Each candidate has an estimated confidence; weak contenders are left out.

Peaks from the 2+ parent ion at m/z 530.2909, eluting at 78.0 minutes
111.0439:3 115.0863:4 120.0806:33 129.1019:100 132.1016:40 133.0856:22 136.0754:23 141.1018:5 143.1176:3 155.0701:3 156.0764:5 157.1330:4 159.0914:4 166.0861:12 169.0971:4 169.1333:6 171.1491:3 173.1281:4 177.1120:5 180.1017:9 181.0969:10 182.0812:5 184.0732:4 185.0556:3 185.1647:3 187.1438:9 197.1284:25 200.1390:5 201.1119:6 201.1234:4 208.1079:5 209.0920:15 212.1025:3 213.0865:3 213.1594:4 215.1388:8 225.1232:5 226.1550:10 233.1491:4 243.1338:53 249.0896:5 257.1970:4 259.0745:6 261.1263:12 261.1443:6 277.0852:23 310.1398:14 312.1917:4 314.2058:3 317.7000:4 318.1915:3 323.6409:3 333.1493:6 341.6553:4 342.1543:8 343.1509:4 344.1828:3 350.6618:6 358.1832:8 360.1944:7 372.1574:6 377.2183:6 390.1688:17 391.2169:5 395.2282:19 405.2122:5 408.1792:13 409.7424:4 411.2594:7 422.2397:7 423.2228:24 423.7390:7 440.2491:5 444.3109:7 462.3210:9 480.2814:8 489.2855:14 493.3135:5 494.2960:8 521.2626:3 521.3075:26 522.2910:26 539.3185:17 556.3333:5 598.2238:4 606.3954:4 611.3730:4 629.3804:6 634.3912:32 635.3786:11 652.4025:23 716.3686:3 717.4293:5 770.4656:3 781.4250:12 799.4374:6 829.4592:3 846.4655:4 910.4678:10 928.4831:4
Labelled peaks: 132.10 (y1 +L), 261.14 (y2 +E), 408.18 (y3 +M[Oxidation]), 521.26 (y4 +I), 440.25 (b4), 539.32 (b5 +V), 652.40 (b6 +I), 799.44 (b7 +M[Oxidation]), 928.48 (b8 +E), 243.13 (y2-H2O), 344.18 (y3-CH4SO), 390.17 (y3-H2O), 556.33 (y5-CH4SO), 770.47 (y7-CH4SO), 208.11 (b2-H2O), 209.09 (b2-NH3), 310.14 (b3-NH3), 422.24 (b4-H2O), 423.22 (b4-NH3), 521.31 (b5-H2O), 522.29 (b5-NH3), 634.39 (b6-H2O), 635.38 (b6-NH3), 781.43 (b7-H2O), 910.47 (b8-H2O), 312.19 (PTL internal), 314.21 (TLV internal), 360.19 (VIM[Oxidation] internal), 411.26 (PTLV internal)
Peptide call: QPTLVIM[Oxidation]EL
Certainty: 99%
PTMs: oxidation on M7
Calculated monoisotopic mass: 1058.5682 Da
Order not shown by the fragments: Q1-L4

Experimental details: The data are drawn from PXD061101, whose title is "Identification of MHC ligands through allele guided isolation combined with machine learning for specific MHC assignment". The sample analysed here came from Homo sapiens. Protease: none. Tandem mass spectra were obtained on Q Exactive by means of HCD fragmentation.